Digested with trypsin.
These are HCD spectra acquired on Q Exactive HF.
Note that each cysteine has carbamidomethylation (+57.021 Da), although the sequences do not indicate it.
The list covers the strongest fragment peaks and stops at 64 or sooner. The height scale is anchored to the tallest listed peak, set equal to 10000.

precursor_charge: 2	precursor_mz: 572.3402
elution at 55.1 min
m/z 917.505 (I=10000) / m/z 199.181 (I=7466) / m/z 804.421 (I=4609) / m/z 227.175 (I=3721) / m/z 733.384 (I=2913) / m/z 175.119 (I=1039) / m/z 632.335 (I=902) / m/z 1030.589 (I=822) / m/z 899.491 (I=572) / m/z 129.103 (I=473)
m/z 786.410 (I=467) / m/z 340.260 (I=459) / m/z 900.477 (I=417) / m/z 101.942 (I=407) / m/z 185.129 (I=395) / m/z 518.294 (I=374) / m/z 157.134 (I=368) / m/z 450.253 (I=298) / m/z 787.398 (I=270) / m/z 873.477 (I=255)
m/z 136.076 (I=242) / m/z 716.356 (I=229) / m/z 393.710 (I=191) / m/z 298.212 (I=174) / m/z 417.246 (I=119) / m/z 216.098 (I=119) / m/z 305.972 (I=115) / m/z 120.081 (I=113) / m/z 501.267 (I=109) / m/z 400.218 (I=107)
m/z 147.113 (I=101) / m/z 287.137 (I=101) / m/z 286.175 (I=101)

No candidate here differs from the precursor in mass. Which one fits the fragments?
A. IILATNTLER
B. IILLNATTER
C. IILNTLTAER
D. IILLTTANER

A; IILATNTLER. Matched b and y ion counts: 10 for A, 6 for B, 6 for C and 6 for D.

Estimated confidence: 0.99
Ion assignments:
157.13 → internal LA-CO
175.12 → y1
185.13 → internal LA
199.18 → a2
216.10 → internal TN
227.18 → b2
286.18 → internal LAT
287.14 → y2-NH3
298.21 → internal ILA
340.26 → b3
393.71 → y7-H2O^2
400.22 → y3-NH3
417.25 → y3
450.25 → y8-H2O^2
501.27 → y4-NH3
518.29 → y4
632.34 → y5
716.36 → y6-NH3
733.38 → y6
786.41 → y7-H2O
787.40 → y7-NH3
804.42 → y7
899.49 → y8-H2O
900.48 → y8-NH3
917.51 → y8
1030.59 → y9